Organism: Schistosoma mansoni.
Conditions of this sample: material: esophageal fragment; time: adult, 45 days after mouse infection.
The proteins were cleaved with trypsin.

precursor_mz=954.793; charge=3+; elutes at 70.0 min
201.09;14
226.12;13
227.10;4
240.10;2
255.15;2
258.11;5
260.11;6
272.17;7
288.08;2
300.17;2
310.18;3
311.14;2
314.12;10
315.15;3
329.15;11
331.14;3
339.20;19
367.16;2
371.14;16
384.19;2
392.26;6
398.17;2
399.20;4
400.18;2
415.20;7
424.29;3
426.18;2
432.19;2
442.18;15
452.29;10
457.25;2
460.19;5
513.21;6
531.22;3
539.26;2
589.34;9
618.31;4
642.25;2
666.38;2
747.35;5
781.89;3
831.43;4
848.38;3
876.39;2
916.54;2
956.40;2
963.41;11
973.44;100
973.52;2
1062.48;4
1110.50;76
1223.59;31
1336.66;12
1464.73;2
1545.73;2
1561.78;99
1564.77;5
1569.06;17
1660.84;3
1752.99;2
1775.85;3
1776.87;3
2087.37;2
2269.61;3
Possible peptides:
  EAMGAAEQWLDVPQLIHPEEMTNPR - very high, 99%
Calculated monoisotopic mass: 2861.3476 Da; Intensity explained: 84%; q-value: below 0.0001; Precursor neutral mass: 2861.357 Da
Ion assignments:
- b2, 201.09
- internal-PQ, 226.12
- internal-PE, 227.10
- internal-EQ-18, 240.10
- y2-17, 255.15
- internal-EQ, 258.11
- internal-AMG, 260.11
- y2, 272.17
- internal-WL, 300.17
- internal-AEQ-18, 311.14
- b3-18, 314.12
- internal-QW, 315.15
- internal-AEQ, 329.15
- internal-AMGA, 331.14
- internal-PQL, 339.20
- b4-18, 371.14
- internal-AAEQ, 400.18
- internal-WLD, 415.20
- a5, 432.19
- b5-18, 442.18
- internal-PQLI, 452.29
- b5, 460.19
- b6-18, 513.21
- b6, 531.22
- internal-PQLIH, 589.34
- y5, 618.31
- b7-18, 642.25
- y6, 747.35
- y7, 876.39
- b9-18, 956.40
- y8, 973.44
- y9, 1110.50
- y10, 1223.59
- y11, 1336.66
- y12, 1464.73
- y13, 1561.78
- y14, 1660.84
- y15, 1775.85